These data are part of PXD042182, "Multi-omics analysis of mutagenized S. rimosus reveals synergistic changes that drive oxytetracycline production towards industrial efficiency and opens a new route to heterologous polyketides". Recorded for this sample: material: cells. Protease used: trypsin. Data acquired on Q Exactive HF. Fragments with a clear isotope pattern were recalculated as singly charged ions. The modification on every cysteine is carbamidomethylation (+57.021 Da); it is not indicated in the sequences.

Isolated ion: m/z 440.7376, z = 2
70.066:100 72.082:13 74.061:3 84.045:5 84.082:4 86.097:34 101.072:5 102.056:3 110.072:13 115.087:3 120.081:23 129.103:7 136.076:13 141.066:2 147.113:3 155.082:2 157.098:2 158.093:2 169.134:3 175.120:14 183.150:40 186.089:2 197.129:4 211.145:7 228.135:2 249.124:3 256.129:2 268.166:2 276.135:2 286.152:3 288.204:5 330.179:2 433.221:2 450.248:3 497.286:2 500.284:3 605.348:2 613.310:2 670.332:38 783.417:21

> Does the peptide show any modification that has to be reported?
No modification to report.

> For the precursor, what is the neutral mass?
879.461 Da, i.e. (m/z − 1.00728) × 2.

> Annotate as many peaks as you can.
175.120 y1 +R; 450.248 y3 +FQ; 613.310 y4 +Y; 670.332 y5 +G; 783.417 y6 +L; 211.145 b2 +PL; 268.166 b3 +G; 158.093 y1-NH3; 286.152 y2-NH3; 433.221 y3-NH3; 183.150 a2; 276.135 internal FQ; 70.066 immonium P; 84.045 immonium Q-NH3; 86.097 immonium L/I; 101.072 immonium Q; 120.081 immonium F; 136.076 immonium Y

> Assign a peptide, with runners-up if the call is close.
PLGYFQR
Posterior probability: 0.98

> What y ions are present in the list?
y1, y3, y4, y5 and y6.

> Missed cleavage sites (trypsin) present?
There are none.

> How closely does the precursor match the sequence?
Against the calculated m/z of 440.7374, the error is +0.4 ppm.

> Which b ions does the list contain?
b2 and b3.